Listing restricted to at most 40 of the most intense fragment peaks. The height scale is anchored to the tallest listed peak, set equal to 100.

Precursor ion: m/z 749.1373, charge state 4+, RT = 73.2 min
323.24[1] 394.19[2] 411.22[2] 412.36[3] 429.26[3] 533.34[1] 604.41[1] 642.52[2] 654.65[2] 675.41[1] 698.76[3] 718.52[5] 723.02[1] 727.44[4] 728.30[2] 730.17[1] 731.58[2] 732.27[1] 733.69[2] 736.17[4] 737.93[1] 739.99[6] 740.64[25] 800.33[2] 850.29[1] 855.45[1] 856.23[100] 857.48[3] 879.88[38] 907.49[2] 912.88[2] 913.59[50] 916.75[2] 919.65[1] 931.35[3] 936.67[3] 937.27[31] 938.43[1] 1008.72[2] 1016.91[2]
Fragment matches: 411.22: b5-H2O; 429.26: b5; 736.17: b20 3+; 856.23: y23 3+; 879.88: y24 3+; 913.59: y25 3+; 937.27: y26 3+
Top candidate: ANATAPAINVFETEKEYKVELAAPGMTK [fairly confident]
Elemental formula: C133H213N33O43S; Calculated monoisotopic mass: 2992.5216 Da; Matched intensity: 71%; Cleavages seen: 5 of 27; Observed mass: 2992.520 Da

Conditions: This sample is of Bacteroides thetaiotaomicron origin. Cells harvested in mid-exponential phase; soluble proteome by sonication, then SDS-PAGE with 10 gel slices and trypsin digestion; nano-UPLC C18 reversed-phase on LTQ-Orbitrap. Recorded for this sample: strain: 3731. The protease used was trypsin. Acquired on LTQ Orbitrap Classic with CID. Fragment m/z values are accurate only to about 0.5.